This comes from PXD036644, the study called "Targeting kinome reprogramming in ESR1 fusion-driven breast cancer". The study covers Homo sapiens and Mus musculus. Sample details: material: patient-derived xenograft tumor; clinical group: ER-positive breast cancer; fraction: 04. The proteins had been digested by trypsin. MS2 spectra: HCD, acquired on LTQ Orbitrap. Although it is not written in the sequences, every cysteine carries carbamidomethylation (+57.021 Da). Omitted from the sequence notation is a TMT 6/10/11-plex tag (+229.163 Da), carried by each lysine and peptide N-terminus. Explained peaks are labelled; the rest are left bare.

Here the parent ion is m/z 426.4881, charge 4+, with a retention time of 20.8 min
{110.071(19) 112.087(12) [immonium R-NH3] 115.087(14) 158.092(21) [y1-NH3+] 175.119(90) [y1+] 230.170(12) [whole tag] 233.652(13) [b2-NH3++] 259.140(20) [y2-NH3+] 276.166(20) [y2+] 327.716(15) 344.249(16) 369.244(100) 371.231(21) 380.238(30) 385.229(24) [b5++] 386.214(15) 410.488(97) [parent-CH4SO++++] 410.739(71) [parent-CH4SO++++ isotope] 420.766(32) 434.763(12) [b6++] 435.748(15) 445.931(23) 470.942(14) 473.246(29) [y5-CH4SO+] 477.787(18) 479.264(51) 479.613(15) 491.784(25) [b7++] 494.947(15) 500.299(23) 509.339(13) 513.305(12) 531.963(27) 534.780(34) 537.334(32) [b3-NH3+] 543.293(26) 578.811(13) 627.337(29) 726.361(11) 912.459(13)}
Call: RPAQSVNR[Dimethyl]GGM[Oxidation]TR, probability 0.35
Measured neutral mass: 1701.923 Da